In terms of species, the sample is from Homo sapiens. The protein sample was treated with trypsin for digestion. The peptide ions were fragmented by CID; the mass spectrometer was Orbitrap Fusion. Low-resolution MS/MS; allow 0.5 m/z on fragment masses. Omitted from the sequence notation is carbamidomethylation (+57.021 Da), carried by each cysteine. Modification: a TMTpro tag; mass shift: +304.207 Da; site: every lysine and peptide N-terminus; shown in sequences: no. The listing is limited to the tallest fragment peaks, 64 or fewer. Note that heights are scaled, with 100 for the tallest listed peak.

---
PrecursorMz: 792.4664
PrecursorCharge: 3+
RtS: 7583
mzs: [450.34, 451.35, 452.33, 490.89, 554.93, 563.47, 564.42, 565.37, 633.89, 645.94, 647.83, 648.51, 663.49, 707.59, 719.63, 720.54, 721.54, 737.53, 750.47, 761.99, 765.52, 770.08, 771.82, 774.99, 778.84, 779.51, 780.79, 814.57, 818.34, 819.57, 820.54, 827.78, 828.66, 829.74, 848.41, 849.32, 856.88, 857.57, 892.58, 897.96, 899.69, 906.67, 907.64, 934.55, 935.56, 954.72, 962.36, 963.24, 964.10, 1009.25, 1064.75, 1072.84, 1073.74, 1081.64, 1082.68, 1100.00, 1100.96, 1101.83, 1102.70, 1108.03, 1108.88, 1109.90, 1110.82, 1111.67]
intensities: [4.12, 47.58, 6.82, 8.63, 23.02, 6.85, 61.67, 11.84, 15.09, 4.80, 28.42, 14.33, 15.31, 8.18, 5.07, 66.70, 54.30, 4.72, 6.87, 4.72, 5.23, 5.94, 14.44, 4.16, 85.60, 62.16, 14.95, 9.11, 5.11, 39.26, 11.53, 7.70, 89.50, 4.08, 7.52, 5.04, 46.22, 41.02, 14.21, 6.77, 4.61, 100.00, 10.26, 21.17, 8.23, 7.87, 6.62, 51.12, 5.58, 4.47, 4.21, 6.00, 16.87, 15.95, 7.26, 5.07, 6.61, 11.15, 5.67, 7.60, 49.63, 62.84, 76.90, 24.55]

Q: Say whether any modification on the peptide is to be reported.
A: Nope.

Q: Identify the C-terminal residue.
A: Lysine, K.

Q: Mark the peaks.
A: 906.67 (b10++), 828.66 (b8++), 778.84 (b7++), 720.54 (y4), 564.42 (y2), 963.24 (b11++), 451.35 (y1), 856.88 (b9++), 819.57 (y5), 647.83 (b5++), 554.93 (b4++), 934.55 (y6), 1081.64 (y7), 663.49 (y3), 565.37 (y2 iso1), 820.54 (y5 iso1), 490.89 (b3++), 935.56 (y6 iso1), 1082.68 (y7 iso1), 452.33 (y1 iso1), 737.53 (b1)

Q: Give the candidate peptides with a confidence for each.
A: KENQWFDVGVIK
Assignment confidence: 99%

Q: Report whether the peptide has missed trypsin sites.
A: Total missed: 1 (after K1).

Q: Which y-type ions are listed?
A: y1, y2, y3, y4, y5, y6 and y7.